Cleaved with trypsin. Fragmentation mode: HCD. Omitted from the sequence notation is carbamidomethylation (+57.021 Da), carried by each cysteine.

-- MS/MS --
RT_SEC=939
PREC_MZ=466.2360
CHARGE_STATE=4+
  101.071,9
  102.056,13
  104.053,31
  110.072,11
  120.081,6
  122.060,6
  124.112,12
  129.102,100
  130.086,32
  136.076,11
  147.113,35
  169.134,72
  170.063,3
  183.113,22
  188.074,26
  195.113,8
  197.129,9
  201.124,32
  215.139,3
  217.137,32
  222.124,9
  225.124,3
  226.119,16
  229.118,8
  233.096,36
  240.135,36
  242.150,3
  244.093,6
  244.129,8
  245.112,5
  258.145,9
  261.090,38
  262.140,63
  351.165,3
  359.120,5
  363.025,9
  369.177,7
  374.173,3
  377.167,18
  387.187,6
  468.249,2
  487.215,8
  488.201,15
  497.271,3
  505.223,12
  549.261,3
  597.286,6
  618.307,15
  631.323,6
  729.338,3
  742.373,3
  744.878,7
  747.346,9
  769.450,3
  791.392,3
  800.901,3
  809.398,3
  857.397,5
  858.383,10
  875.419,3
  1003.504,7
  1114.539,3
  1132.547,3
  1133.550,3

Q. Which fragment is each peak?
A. 147.113 is y1 +K, 262.140 is y2 +D, 377.167 is y3 +D, 505.223 is y4 +Q, 618.307 is y5 +L, 747.346 is y6 +E, 875.419 is y7 +Q, 1003.504 is y8 +K, 1132.547 is y9 +E, 744.878 is y12 2+ +VEK, 809.398 is y13 2+ +E, 374.173 is b3 +LME, 800.901 is b13 2+, 129.102 is y1-H2O, 130.086 is y1-NH3, 244.129 is y2-H2O, 245.112 is y2-NH3, 487.215 is y4-H2O, 488.201 is y4-NH3, 729.338 is y6-H2O, 857.397 is y7-H2O, 858.383 is y7-NH3, 1114.539 is y9-H2O, 217.137 is a2, 359.120 is int. QDD, 369.177 is int. EKE-H2O, 387.187 is int. EKE, 101.071 is Q immonium, 102.056 is E immonium, 104.053 is M immonium, 1133.550 is y9 isotope

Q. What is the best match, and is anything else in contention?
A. LMEVEKEKQELQDDK
Match confidence: 99%